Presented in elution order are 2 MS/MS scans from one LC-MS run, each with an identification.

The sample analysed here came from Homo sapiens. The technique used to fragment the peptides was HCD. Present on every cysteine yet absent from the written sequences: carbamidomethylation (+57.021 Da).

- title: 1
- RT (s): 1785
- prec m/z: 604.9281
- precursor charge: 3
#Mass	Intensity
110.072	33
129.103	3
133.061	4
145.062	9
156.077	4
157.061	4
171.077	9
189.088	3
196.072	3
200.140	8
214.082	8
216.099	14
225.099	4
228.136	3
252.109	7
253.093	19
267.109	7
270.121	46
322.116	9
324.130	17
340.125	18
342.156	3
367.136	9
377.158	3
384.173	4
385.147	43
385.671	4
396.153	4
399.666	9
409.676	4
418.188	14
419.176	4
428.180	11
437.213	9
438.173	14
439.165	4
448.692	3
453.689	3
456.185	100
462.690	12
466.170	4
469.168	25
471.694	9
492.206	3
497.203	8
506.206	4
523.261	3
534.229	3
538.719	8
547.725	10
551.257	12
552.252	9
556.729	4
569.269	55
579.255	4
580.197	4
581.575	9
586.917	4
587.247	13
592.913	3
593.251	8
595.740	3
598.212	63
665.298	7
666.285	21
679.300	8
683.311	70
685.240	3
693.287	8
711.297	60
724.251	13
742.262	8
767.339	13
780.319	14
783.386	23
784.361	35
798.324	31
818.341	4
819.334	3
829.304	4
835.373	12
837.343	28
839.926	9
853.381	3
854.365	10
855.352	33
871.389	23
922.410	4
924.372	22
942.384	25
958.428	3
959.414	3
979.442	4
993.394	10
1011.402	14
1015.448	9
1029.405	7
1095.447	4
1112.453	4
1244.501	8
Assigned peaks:
m/z 133.06: y1+
m/z 270.12: y2+
m/z 385.15: y3+
m/z 456.19: y4+
m/z 569.27: y5+
m/z 683.31: y6+
m/z 342.16: y6++
m/z 784.36: y7+
m/z 871.39: y8+
m/z 958.43: y9+
m/z 1015.45: y10+
m/z 340.13: b3+
m/z 469.17: b4+
m/z 598.21: b5+
m/z 711.30: b6+
m/z 798.32: b7+
m/z 399.67: b7++
m/z 855.35: b8+
m/z 428.18: b8++
m/z 942.38: b9+
m/z 471.69: b9++
m/z 1029.41: b10+
m/z 1244.50: b12+
m/z 679.30: b13++
m/z 252.11: y2-H2O+
m/z 253.09: y2-NH3+
m/z 367.14: y3-H2O+
m/z 438.17: y4-H2O+
m/z 551.26: y5-H2O+
m/z 665.30: y6-H2O+
m/z 666.29: y6-NH3+
m/z 767.34: y7-NH3+
m/z 384.17: y7-NH3++
m/z 853.38: y8-H2O+
m/z 854.37: y8-NH3+
m/z 322.12: b3-H2O+
m/z 580.20: b5-H2O+
m/z 693.29: b6-H2O+
m/z 780.32: b7-H2O+
m/z 837.34: b8-H2O+
m/z 419.18: b8-H2O++
m/z 924.37: b9-H2O+
m/z 462.69: b9-H2O++
m/z 1011.40: b10-H2O+
m/z 506.21: b10-H2O++
m/z 1112.45: b11-H2O+
m/z 556.73: b11-H2O++
m/z 145.06: int(SG)
m/z 171.08: int(ST-H2O)
m/z 189.09: int(ST)
m/z 200.14: int(NL-CO)
m/z 216.10: int(TN)
m/z 228.14: int(NL)
m/z 267.11: int(HE)
m/z 324.13: int(ADH)
m/z 396.15: int(HEE)
m/z 437.21: int(LADH)
m/z 110.07: imm. H
Hits:
#1 SDHEELSGSSTNLADHN | 0.99
PTMs: none | Mass error: +3.7 ppm

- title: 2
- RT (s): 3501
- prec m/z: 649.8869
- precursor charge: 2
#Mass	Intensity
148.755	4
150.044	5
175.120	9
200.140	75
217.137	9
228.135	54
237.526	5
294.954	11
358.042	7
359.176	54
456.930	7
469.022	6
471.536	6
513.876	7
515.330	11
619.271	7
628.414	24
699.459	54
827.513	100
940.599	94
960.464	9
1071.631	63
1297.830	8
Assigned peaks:
m/z 175.12: y1+
m/z 515.33: y4+
m/z 628.41: y5+
m/z 699.46: y6+
m/z 827.51: y7+
m/z 940.60: y8+
m/z 1071.63: y9+
m/z 228.14: b2+
m/z 359.18: b3+
m/z 200.14: a2+
Hits:
#1 NLMIQAIQVLR | 0.99
PTMs: none | Mass error: +4.0 ppm